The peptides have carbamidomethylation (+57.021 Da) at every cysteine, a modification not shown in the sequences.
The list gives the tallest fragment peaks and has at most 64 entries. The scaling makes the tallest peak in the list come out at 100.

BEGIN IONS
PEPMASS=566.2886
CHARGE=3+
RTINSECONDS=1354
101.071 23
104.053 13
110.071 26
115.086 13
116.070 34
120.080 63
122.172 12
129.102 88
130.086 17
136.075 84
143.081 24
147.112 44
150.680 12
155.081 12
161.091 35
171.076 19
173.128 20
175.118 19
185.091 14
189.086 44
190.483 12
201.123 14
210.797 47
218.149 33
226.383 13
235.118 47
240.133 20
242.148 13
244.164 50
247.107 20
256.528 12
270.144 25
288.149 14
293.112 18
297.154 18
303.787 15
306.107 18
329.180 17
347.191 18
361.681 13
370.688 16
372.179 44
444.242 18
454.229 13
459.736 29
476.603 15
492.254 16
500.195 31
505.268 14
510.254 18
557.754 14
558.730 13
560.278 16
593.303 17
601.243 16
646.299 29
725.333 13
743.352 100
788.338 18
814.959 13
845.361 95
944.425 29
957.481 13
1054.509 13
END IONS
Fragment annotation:
m/z 147.112: y1
m/z 244.164: y2
m/z 444.242: y4
m/z 646.299: y6
m/z 743.352: y7
m/z 372.179: y7(2+)
m/z 957.481: y9
m/z 492.254: b4
m/z 593.303: b5
m/z 297.154: b5(2+)
m/z 370.688: b6(2+)
m/z 129.102: y1-H2O
m/z 130.086: y1-NH3
m/z 240.133: b2-H2O
m/z 288.149: b5-H2O(2+)
m/z 361.681: b6-H2O(2+)
m/z 560.278: precursor-H2O(3+)
m/z 500.195: internal PSDEA
m/z 110.071: immonium H
m/z 120.080: immonium F
Call: KEPHTFLTPSDEAPK (prob. 0.99)
Elemental formula: C76H117N19O25
Calculated mass: 1695.8468 Da
Matched intensity: 39%
Bond coverage: 8 of 14
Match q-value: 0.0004
Protein match: Rho GDP-dissociation inhibitor 3 (LOC116295375, A0A6P8HUR1)
Order taken from the database: K1-H4, L7-T8, S10-D11, E12-A13
Likely also present: STVGYDYEAK [z=2] - b2 189.086, y2 218.149, y3 347.191, y4 510.254, y6 788.338, y7 845.361, y8 944.425

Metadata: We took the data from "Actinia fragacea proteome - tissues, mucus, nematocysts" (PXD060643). The sample material stems from Actinia fragacea. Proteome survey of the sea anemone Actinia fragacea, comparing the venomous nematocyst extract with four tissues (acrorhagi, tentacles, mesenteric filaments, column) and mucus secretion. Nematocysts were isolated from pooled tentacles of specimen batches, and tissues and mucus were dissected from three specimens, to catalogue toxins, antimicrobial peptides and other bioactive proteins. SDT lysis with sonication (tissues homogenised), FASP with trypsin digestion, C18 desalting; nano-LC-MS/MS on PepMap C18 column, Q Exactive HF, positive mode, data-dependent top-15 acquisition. Sample details: extract: SDT buffer protein extract, trypsin digest. Enzyme: trypsin. Data were collected with HCD fragmentation on Q Exactive HF.